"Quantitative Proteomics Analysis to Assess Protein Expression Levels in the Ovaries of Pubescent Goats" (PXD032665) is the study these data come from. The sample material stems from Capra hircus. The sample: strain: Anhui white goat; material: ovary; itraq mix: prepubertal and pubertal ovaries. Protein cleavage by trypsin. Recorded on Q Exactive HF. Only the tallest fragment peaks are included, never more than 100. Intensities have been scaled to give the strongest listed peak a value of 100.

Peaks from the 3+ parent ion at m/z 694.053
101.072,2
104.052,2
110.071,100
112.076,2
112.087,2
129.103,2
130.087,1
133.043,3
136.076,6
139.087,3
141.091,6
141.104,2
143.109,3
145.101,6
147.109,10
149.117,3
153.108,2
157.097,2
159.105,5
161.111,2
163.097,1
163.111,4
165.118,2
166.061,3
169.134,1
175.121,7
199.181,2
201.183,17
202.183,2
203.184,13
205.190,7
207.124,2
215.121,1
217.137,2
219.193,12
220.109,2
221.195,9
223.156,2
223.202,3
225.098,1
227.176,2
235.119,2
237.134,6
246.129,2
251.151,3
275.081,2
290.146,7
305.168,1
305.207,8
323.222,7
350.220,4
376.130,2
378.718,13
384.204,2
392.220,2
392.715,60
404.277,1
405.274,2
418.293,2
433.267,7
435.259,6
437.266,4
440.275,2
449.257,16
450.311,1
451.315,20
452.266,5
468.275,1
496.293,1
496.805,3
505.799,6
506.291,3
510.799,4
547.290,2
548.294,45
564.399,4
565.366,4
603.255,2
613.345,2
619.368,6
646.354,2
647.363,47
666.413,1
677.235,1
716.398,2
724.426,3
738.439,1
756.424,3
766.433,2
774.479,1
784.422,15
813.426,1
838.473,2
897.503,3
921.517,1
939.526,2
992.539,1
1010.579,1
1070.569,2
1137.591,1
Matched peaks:
* 451.315 = y1+
* 564.399 = y2+
* 724.426 = y3+
* 838.473 = y4+
* 939.526 = y5+
* 1070.569 = y6+
* 433.267 = b1+
* 548.294 = b2+
* 647.363 = b3+
* 784.422 = b4+
* 392.715 = b4++
* 897.503 = b5+
* 449.257 = b5++
* 1010.579 = b6+
* 505.799 = b6++
* 921.517 = y5-H2O+
* 384.204 = b4-NH3++
* 405.274 = a1+
* 619.368 = a3+
* 756.424 = a4+
* 199.181 = LL-CO internal
* 227.176 = LL internal
* 237.134 = VH internal
* 275.081 = NC(cam) internal
* 350.220 = VHL internal
* 101.072 = Q immonium
* 104.052 = M immonium
* 110.071 = H immonium
* 133.043 = C(cam) immonium
Sequences that fit:
* (itraq8)-QDVHLLMTNC(cam)IK(itraq8)	99%
Modifications: an iTRAQ 8-plex tag on the N-terminus, carbamidomethylation on C10 and an iTRAQ 8-plex tag on K12
Formula: C76[13C]14H154N24[15N]2O25S2
Bonds covered: 11 of 11
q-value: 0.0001